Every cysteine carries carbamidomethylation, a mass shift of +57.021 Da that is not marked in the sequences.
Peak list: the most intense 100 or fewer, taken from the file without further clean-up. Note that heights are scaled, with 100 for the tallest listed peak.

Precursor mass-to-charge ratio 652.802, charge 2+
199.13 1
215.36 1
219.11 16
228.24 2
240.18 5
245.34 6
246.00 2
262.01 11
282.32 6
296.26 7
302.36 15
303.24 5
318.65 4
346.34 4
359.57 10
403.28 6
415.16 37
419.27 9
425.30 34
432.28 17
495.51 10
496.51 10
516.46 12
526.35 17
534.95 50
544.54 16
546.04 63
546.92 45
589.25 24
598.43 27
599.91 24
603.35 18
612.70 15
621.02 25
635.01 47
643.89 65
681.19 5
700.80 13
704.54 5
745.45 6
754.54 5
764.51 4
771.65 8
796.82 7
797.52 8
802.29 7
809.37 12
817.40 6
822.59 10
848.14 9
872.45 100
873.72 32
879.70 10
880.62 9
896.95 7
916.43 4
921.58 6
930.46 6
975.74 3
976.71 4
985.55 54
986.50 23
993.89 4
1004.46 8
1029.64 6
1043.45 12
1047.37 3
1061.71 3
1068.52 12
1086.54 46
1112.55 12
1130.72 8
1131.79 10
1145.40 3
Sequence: M[+15.9949]ATITM[+15.9949]QAYSR
Probability correct: 0.99
Theoretical neutral mass: 1303.5901 Da
Matched intensity: 41%
Bond coverage: 7 of 10
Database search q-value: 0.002
Taxon: Homo sapiens
Peak annotations:
219.11: b2
415.16: b4-18
425.30: y3
534.95: y9-18^2
643.89: precursor-18^2
681.19: b6
809.37: b7
872.45: y7
985.55: y8
986.50: y8 isotope
1043.45: b9
1068.52: y9-18
1086.54: y9
1112.55: b10-18

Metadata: Source species: Homo sapiens. The sample: strain: MCF-7; material: cells; extract: immunoprecipitate, in-gel trypsin digest. Protein cleavage by trypsin. MS2 resolution: low (0.5 m/z tolerance).